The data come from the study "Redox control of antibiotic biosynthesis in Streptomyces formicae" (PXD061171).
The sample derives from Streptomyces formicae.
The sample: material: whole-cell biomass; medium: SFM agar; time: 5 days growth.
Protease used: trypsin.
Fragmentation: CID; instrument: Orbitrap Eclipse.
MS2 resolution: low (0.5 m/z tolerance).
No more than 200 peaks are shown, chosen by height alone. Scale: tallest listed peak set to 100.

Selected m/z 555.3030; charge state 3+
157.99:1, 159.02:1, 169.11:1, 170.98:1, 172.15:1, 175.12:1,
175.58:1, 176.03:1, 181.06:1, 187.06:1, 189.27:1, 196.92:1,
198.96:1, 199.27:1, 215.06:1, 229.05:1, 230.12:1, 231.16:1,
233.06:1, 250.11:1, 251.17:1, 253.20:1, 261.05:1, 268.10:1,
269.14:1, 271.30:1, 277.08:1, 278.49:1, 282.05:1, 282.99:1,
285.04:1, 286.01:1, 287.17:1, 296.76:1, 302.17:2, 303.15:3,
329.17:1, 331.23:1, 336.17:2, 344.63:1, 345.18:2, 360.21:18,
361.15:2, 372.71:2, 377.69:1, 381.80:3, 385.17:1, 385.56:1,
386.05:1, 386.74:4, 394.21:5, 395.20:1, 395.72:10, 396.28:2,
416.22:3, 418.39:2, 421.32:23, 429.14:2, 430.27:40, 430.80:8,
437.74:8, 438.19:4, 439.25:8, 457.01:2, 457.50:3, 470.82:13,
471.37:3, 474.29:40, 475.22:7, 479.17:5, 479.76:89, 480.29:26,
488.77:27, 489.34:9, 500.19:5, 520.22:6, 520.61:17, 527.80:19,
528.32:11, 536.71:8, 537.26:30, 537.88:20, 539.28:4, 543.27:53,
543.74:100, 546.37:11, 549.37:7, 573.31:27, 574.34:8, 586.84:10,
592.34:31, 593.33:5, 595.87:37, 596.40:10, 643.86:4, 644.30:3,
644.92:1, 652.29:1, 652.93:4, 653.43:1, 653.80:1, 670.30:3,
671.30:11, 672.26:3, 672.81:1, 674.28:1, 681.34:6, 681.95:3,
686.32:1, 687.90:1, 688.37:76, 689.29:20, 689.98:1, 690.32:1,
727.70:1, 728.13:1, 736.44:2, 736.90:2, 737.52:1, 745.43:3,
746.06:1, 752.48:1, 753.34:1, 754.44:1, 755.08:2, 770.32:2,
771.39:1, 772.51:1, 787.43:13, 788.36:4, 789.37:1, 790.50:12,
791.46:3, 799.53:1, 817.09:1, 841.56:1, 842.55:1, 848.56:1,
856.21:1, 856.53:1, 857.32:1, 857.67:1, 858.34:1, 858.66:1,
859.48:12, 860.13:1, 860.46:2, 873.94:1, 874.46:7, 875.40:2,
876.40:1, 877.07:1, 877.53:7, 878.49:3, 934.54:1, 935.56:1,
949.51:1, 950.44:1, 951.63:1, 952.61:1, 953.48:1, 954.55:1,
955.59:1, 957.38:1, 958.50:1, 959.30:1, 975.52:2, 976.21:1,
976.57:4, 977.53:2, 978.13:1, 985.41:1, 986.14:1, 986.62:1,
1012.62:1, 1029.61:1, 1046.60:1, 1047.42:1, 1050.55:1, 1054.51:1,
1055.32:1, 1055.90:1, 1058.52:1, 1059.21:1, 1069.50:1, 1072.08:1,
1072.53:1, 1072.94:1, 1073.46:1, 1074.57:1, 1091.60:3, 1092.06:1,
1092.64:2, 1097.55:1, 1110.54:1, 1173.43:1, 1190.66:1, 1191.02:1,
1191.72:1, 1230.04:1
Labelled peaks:
mz,ion
303.15,y2
360.21,y3
361.15,y3 iso1
394.21,y7²⁺
395.72,b5²⁺
418.39,b1
430.27,b6-H2O²⁺
437.74,y8²⁺
439.25,b6²⁺
474.29,y4
475.22,y4 iso1
527.80,y10-H2O²⁺
536.71,y10²⁺
546.37,b8²⁺
573.31,y5
586.84,b9-H2O²⁺
592.34,b3
593.33,b3 iso1
595.87,b9²⁺
643.86,b10-H2O²⁺
652.93,b10²⁺
670.30,y6-H2O
671.30,y6-NH3 or b4-H2O
681.34,b11²⁺
688.37,y6
689.29,y6 iso1
736.44,b12-H2O²⁺
745.43,b12²⁺
787.43,y7
788.36,y7 iso1
790.50,b5
791.46,b5 iso1
859.48,b6-H2O
874.46,y8
875.40,y8 iso1
877.53,b6
878.49,b6 iso1
976.57,b7
977.53,b7 iso1
1091.60,b8
Rank 1: (tmtpro)-LSSPTSVDVNGQR
Estimated confidence: 99%
Modified residues: a TMTpro tag on the N-terminus
Formula: C63[13C]7H119N19[15N]2O25
Precursor error: +0.6 ppm
Backbone bonds with an ion: 10 of 12
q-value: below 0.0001
Source protein: Dihydrolipoyl dehydrogenase (KY5_2165, A0A291Q6R6)
Protein positions: 120-132
Organism: Streptomyces formicae
Measured neutral mass: 1662.887 Da